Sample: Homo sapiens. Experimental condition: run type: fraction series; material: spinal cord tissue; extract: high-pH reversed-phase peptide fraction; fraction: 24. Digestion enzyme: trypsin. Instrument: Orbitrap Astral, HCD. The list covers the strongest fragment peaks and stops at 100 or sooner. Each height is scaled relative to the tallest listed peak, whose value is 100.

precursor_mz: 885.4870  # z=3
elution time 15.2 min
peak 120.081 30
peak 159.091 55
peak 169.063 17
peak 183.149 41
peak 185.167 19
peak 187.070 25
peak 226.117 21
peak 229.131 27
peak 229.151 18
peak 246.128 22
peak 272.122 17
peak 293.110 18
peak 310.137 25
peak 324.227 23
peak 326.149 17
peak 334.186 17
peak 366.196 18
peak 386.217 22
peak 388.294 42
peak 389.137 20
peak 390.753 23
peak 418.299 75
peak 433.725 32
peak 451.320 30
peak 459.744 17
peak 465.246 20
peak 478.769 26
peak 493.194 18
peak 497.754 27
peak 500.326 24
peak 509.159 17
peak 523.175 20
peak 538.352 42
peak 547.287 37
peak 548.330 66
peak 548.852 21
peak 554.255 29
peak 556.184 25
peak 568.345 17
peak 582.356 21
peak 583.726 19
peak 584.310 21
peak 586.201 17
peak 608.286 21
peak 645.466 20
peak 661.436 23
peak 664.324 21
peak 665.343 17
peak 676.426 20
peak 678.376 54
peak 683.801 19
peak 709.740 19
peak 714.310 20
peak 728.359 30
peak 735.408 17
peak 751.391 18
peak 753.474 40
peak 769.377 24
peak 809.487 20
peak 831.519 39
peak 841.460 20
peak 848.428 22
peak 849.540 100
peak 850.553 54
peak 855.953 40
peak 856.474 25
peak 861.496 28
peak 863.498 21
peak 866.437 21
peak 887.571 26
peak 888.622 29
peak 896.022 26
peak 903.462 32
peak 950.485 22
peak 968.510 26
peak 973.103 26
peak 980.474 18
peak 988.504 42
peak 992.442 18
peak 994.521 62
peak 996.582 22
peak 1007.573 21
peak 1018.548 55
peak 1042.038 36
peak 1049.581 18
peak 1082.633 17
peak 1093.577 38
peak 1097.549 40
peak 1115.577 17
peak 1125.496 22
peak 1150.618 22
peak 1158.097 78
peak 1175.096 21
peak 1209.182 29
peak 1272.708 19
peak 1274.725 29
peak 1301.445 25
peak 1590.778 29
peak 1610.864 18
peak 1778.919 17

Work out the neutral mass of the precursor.
A neutral mass of 2653.439 Da follows from (m/z − 1.00728) × 3.

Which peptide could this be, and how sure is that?
[TMTpro]-LMEGMQVLEWNGIPLTSK[TMTpro] (confidence 99%)

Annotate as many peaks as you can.
159.091	immonium W
418.299	b1
451.320	y1
538.352	y2
678.376	b3
735.408	b4
831.519	y5-H2O
848.428	b5-H2O
849.540	y5
866.437	b5
994.521	b6
1093.577	b7

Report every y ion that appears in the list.
y1, y2 and y5.

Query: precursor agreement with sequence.
Expected m/z 885.4896; deviation -2.9 ppm.

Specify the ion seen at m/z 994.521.
The identity of the m/z 994.521 peak is b6: the first 6 residues (LMEGMQ), charge 1+.